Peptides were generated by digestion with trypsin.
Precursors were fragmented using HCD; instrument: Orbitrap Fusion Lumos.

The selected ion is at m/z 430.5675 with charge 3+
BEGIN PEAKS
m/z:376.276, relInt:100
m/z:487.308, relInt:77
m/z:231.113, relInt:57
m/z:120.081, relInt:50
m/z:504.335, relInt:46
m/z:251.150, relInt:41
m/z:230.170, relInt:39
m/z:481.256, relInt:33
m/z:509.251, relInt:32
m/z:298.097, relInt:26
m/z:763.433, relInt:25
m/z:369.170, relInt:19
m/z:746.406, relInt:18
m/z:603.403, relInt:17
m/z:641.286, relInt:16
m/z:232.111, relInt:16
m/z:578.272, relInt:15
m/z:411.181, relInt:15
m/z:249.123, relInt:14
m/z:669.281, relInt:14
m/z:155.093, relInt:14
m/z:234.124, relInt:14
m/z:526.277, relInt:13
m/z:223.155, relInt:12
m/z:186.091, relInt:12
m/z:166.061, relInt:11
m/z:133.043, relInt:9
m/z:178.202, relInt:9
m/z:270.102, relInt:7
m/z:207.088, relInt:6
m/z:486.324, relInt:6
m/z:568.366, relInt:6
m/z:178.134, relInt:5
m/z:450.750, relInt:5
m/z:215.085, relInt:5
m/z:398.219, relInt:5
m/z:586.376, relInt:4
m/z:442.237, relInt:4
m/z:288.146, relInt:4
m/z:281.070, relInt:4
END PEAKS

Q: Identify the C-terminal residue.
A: K, lysine.

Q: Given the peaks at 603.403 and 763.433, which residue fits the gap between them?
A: A residue mass of 160.031, that of cysteine (C) with carbamidomethylation, matches the observed gap of 160.030.

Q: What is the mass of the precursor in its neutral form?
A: Applying (m/z − 1.00728) × 3 yields 1288.681 Da.

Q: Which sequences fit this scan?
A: {"EFLHC[Carbamidomethyl]VQK[TMT6plex]": "99%"}

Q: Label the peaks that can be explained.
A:
120.081,immonium F
133.043,immonium C(cam)
223.155,int. LH-CO
230.170,intact tag
249.123,a2
251.150,int. LH
270.102,int. HC[Carbamidomethyl]-CO
298.097,int. HC[Carbamidomethyl]
376.276,y1
398.219,int. FLH
411.181,int. LHC[Carbamidomethyl]
442.237,y5-NH3++
450.750,y5++
486.324,y2-H2O
487.308,y2-NH3
504.335,y2
509.251,b4-H2O
586.376,y3-NH3
603.403,y3
669.281,b5-H2O
746.406,y4-NH3
763.433,y4

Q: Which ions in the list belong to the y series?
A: y1, y2, y3, y4 and y5.